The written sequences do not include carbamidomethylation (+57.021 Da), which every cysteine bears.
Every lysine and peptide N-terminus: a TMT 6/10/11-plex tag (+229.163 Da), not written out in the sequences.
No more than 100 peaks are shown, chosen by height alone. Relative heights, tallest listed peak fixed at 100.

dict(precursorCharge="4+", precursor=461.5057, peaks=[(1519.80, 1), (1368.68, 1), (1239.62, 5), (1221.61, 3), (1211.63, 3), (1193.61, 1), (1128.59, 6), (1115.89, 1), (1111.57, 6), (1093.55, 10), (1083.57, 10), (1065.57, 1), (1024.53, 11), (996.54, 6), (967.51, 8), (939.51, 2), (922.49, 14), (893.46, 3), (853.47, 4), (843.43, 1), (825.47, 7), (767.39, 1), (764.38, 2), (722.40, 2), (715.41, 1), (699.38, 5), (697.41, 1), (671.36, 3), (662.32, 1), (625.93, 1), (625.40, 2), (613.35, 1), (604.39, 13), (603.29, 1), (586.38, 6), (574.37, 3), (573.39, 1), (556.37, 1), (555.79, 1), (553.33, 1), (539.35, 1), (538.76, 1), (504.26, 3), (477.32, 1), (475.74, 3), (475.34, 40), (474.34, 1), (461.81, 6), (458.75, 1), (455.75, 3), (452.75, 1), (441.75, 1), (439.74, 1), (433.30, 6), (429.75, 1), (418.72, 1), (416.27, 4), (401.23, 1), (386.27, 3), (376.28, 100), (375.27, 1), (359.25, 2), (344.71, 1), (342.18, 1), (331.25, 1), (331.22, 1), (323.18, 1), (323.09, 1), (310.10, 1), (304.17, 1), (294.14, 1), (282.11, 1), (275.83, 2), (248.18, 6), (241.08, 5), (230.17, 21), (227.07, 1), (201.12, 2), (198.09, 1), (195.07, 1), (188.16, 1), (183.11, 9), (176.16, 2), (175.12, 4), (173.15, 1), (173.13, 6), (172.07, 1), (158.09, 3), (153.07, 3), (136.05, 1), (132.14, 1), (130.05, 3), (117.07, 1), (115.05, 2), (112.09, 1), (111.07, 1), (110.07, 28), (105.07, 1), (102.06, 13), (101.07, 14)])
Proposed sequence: RLGCHGGGSQEVK (0.99)
Elemental formula: C71[13C]8H133N23[15N]2O23S | Monoisotopic mass: 1841.9936 Da | Mass error: +0.1 ppm | Intensity explained: 69% | Backbone bonds with an ion: 8 of 12 | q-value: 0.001 | Protein: G protein-coupled receptor kinase 3 (GRK3, P35626) | Protein's organism: Homo sapiens | Residues whose order the peaks leave open: L2-H5, S9-Q10
What each peak is: y1 (376.28), y2 (475.34), immonium H (110.07), whole tag (230.17), immonium Q (101.07), immonium E (102.06), y3 (604.39), b8 (1024.53), b9-H2O (1093.55), b7 (967.51), a5 (825.47), y3-H2O (586.38), a8 (996.54), b4-NH3 (699.38), b10 (1239.62), b5 (853.47), b10-H2O (1221.61), a10 (1211.63), b1 (386.27), b6(2+) (455.75), b8-NH3(2+) (504.26), b7-NH3(2+) (475.74), b6-NH3 (893.46), internal-GG (115.05), a7 (939.51), y1-NH3 (359.25), y9-NH3(2+) (555.79), y6-H2O(2+) (429.75), y4-NH3 (715.41), b5-NH3(2+) (418.72), b6(3+) (304.17), b3-NH3 (539.35), internal-GGG (172.07), immonium H 13C (111.07), immonium R-NH3 (112.09), b8(3+) (342.18), y7-NH3(2+) (458.75), b7(3+) (323.18)

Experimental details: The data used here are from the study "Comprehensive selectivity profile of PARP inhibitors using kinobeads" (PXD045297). The origin of the sample is Homo sapiens. Sample details: material: lysate mix of HEK293, K-562, HepG2 cells and placenta; method: kinobeads pull-down, TMT labelled. Cleavage enzyme: trypsin.